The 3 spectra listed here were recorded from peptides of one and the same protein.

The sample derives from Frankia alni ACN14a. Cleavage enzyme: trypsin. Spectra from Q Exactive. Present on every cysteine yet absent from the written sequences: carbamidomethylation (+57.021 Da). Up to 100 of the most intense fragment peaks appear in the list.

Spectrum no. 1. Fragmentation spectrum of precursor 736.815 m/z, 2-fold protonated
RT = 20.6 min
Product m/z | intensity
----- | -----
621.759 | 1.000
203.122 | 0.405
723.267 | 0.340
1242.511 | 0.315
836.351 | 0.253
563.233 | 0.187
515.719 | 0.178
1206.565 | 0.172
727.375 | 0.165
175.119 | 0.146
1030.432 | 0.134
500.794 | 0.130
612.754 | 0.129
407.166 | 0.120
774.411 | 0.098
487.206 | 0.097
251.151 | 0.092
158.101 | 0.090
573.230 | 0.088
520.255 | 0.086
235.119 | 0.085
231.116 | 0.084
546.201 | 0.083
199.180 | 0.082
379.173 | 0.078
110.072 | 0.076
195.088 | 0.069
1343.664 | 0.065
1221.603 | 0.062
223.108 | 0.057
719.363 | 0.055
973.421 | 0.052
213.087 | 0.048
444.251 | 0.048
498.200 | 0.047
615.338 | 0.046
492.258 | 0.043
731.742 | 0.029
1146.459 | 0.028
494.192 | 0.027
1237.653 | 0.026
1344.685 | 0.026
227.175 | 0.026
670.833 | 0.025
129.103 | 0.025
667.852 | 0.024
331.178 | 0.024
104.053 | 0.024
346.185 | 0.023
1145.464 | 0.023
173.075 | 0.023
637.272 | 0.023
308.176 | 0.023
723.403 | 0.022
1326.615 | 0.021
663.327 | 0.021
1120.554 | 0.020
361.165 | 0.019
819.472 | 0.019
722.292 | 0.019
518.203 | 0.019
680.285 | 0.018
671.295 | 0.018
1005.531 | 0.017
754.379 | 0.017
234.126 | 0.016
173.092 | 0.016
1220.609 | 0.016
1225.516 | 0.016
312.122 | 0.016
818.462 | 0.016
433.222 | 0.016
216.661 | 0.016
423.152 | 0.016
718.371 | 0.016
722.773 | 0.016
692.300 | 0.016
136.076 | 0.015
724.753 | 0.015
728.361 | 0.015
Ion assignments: 104.05 imm M | 110.07 imm H | 175.12 y1 | 195.09 GH internal | 203.12 a2 | 213.09 PD internal | 231.12 b2 | 251.15 HL internal | 346.19 y3 | 407.17 PDGH internal | 487.21 y8++ | 515.72 y9++ | 520.26 PDGHL internal | 546.20 y5-NH3 | 563.23 y5 | 573.23 y10++ | 612.75 y11-H2O++ | 621.76 y11++ | 637.27 b6 | 671.30 y12++ | 680.29 PDGHLC internal | 723.27 y6 | 836.35 y7 | 973.42 y8 | 1030.43 y9 | 1145.46 y10 | 1146.46 y10 13C | 1242.51 y11
Top hit: MVPDGHLCGCGNR
Probability: 99%
Other possibilities: n/a

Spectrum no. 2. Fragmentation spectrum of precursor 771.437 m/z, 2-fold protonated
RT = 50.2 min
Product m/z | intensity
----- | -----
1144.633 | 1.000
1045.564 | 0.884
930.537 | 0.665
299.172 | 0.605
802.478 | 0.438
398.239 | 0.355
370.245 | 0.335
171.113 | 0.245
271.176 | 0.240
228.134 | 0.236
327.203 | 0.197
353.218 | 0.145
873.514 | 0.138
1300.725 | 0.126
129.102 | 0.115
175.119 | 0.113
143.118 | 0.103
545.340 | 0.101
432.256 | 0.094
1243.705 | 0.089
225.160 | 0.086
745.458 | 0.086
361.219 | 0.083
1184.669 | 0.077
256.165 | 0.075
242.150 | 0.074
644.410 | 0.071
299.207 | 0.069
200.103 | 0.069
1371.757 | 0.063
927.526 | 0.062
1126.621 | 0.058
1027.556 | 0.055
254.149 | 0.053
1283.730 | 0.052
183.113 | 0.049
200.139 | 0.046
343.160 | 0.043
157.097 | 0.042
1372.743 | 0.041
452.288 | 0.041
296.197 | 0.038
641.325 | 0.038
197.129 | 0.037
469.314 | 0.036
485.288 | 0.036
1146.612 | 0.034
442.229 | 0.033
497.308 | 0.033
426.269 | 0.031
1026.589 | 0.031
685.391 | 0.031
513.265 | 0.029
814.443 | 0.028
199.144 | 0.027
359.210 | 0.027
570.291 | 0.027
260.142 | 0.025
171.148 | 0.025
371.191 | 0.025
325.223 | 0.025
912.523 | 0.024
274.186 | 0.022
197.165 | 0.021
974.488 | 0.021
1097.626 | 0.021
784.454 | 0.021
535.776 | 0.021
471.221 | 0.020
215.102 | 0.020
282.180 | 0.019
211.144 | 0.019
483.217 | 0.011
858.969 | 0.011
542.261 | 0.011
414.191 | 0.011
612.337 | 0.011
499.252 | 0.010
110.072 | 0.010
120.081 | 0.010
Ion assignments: 129.10 GV-CO internal | 143.12 a2 | 157.10 GV internal | 171.11 b2 | 171.15 VV-CO internal | 175.12 y1 | 199.14 VV internal | 200.10 AAG internal | 215.10 VD internal | 228.13 AGV internal | 242.15 b3 | 256.17 GVV internal | 271.18 a4 | 274.19 y2 | 299.17 b4 | 327.20 AGVV internal | 343.16 VDGA internal | 361.22 y3 | 370.25 a5 | 371.19 GVVD internal | 398.24 b5 | 432.26 y4 | 469.31 a6 | 497.31 b6 | 545.34 y5 | 612.34 b7 | 644.41 y6 | 745.46 y7 | 802.48 y8 | 873.51 y9 | 912.52 y10-H2O | 930.54 y10 | 1027.56 y11-H2O | 1045.56 y11 | 1126.62 y12-H2O | 1144.63 y12 | 1243.71 y13 | 1300.73 y14 | 1371.76 y15
Top hit: VAAGVVDGAGTVLASVR
Probability: 99%
Other possibilities: n/a
Likely also present: MKVSAVLESLPGVGR (2+, m/z 771.94): 260.14 b2 | 359.21 b3 | 814.44 y8 | 927.53 y9 | 1026.59 y10 | 1097.63 y11 | 1184.67 y12 | 1283.73 y13

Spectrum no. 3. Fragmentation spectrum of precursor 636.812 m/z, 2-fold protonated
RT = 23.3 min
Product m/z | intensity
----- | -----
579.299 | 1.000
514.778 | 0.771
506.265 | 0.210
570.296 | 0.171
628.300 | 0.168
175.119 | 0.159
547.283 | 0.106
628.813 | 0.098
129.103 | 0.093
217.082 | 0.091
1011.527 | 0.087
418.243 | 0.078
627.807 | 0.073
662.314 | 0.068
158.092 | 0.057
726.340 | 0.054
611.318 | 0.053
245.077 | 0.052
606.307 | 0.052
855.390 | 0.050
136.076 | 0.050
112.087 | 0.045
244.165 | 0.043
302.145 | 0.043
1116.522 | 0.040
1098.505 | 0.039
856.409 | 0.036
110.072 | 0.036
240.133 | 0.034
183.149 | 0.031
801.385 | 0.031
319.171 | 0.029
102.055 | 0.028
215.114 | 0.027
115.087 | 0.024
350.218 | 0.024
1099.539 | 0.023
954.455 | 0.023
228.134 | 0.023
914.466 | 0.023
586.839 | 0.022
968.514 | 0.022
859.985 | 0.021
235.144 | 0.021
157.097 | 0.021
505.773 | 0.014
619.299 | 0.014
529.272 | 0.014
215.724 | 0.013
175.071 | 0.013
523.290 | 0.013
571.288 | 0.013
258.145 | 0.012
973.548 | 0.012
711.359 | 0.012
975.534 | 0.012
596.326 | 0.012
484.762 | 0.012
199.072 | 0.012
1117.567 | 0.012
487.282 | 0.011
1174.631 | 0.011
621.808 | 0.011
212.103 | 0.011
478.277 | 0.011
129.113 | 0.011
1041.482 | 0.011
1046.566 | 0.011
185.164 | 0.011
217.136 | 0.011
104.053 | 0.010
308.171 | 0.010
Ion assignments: 102.06 imm E | 112.09 imm R-NH3 | 129.11 imm R | 158.09 y1-NH3 | 175.12 y1 | 215.11 y2-NH3 | 217.08 a2 | 245.08 b2 | 302.15 y3-NH3 | 319.17 y3 | 418.24 y4 | 505.77 y9-H2O++ | 506.27 y9-NH3++ | 514.78 y9++ | 529.27 y5-H2O | 547.28 y5 | 570.30 y10-H2O++ | 579.30 y10++ | 611.32 b5 | 627.81 parent-H2O++ | 628.30 parent-NH3++ | 662.31 y6 | 726.34 b6 | 801.39 y7-NH3 | 855.39 b7 | 914.47 y8-NH3 | 954.46 b8 | 1011.53 y9-NH3 | 1041.48 b9 | 1098.51 b10
Top hit: DEPLRDEVSGR
Probability: 99%
Other possibilities: n/a

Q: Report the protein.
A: Glucokinase (FRAAL5091, Q0RFL1).

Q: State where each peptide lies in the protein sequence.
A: VAAGVVDGAGTVLASVR (8-24), DEPLRDEVSGR (80-90), MVPDGHLCGCGNR (155-167).

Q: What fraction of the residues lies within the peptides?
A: Coverage 13% (41/307 residues).